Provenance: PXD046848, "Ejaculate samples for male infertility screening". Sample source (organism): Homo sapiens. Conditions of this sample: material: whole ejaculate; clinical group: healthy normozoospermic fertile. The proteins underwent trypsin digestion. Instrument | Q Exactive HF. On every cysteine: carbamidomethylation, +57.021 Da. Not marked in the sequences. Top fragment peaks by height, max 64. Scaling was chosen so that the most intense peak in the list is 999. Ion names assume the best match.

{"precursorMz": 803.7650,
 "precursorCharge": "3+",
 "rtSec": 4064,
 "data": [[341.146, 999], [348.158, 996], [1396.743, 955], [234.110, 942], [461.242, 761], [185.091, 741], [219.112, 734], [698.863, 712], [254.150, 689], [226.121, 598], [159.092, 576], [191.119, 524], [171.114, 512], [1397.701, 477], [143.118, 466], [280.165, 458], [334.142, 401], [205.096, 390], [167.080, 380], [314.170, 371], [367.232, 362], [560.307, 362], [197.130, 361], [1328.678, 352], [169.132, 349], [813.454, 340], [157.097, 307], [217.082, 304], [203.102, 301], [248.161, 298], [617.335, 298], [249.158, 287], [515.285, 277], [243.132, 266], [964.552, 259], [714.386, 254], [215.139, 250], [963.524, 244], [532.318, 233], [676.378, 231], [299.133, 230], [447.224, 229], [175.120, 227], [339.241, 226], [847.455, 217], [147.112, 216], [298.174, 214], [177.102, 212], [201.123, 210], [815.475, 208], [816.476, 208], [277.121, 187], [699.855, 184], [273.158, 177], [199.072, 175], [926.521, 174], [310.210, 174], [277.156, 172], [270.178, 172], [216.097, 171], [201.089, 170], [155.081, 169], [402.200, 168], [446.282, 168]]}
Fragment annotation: 147.112: y1 | 248.161: y2 | 676.378: y5 | 1396.743: y12 | 698.863: y12²⁺ | 847.455: y15²⁺ | 171.114: b2 | 270.178: b3 | 813.454: b8 | 143.118: a2 | 334.142: GFE internal | 447.224: GFEI internal | 159.092: imm. W
Best match: GLVGFEIPSIPTSAQHVWLETK, 0.90
Monoisotopic mass: 2408.2740 Da
Bonds covered: 8 of 21
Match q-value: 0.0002
Source protein: C3 and PZP-like alpha-2-macroglobulin domain-containing protein 8 (CPAMD8, Q8IZJ3)
Protein positions: 403-424
Organism: Homo sapiens
Precursor neutral mass: 2408.273 Da
Order taken from the database: G1-L2, G4-I7, S9-I10, P11-V17, W18-E20